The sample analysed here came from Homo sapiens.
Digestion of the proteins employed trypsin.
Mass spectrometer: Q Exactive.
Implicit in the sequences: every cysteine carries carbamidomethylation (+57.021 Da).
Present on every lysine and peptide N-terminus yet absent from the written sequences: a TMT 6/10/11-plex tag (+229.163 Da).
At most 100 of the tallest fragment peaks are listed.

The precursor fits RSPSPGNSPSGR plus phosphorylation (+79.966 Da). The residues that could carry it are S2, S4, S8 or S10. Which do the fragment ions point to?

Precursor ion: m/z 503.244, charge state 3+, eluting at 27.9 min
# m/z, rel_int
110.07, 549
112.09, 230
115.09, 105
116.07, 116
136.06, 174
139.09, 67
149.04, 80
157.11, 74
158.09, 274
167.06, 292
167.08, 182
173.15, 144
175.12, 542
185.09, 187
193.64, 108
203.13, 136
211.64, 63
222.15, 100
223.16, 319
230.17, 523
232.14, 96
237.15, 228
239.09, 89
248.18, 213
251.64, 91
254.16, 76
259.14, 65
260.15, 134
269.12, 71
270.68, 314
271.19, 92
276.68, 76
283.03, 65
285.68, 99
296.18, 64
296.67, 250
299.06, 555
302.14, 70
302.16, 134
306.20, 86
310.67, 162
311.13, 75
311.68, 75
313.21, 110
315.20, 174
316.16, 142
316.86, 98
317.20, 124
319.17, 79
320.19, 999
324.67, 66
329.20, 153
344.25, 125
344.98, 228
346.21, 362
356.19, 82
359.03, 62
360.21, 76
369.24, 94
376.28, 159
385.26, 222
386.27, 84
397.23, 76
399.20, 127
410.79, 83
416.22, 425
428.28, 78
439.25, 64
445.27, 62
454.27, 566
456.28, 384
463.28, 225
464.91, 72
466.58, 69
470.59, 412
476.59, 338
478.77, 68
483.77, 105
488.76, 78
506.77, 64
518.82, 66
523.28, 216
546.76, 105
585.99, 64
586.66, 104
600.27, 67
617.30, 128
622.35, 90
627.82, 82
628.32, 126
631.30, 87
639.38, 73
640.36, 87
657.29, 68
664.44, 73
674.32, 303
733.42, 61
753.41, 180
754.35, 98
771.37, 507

RSPS(+79.97)PGNSPSGR, modified at S4. ion(s): b2++ at 237.15 and b3++ at 285.68 | fits: S4 | does not fit: S2. Putting the modification on S4 matches y6 at 617.30, y7 at 674.32 and y8 at 771.37; putting it on S8 does not. It is S4, and not S10, that fits y4 at 416.22, y7 at 674.32 and y8 at 771.37.

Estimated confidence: high
Marked peaks: 320.19 = b4-H3PO4++ | 175.12 = y1 | 230.17 = whole tag | 771.37 = y8 | 416.22 = y4 | 470.59 = p-H3PO4+++ | 456.28 = b2-NH3 | 674.32 = y7 | 158.09 = y1-NH3 | 112.09 = Imm-R-NH3 | 237.15 = b2++ | 617.30 = y6 | 399.20 = y4-NH3 | 193.64 = b1++ | 546.76 = b8++ | 285.68 = b3++ | 754.35 = y8-NH3 | 232.14 = y2 | 386.27 = b1 | 319.17 = y3 | 276.68 = b3-H2O++ | 397.23 = b6-H3PO4++ | 157.11 = y1-H2O | 639.38 = b4-H3PO4 | 269.12 = internal-PGN | 302.14 = y3-NH3 | 657.29 = y7-NH3 | 600.27 = y6-NH3